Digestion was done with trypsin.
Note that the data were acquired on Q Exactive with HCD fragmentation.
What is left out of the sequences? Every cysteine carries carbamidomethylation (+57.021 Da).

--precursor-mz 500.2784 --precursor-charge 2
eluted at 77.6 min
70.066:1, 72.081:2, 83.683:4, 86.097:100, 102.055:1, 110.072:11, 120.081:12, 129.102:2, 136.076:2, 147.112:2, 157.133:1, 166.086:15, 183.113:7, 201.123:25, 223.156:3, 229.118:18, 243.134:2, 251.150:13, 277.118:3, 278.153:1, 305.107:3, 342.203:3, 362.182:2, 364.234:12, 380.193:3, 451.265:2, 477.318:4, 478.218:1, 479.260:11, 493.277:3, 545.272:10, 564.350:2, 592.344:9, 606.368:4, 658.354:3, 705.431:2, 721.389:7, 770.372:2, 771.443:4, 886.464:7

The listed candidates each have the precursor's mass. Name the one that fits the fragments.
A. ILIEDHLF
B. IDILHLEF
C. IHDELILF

The answer is B. Matched b and y ions stand at 3 for A, 9 for B and 4 for C.

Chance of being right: 99%
Identified fragments:
m/z 86.097: immonium L/I
m/z 102.055: immonium E
m/z 110.072: immonium H
m/z 120.081: immonium F
m/z 166.086: y1
m/z 201.123: a2
m/z 223.156: LH-28 internal
m/z 229.118: b2
m/z 243.134: LE internal
m/z 251.150: LH internal
m/z 277.118: y2-18
m/z 342.203: b3
m/z 362.182: HLE-18 internal
m/z 364.234: ILH internal
m/z 380.193: HLE internal
m/z 477.318: ILHL internal
m/z 479.260: DILH internal
m/z 493.277: LHLE internal
m/z 545.272: y4
m/z 564.350: a5
m/z 592.344: b5
m/z 658.354: y5
m/z 705.431: b6
m/z 771.443: y6
m/z 886.464: y7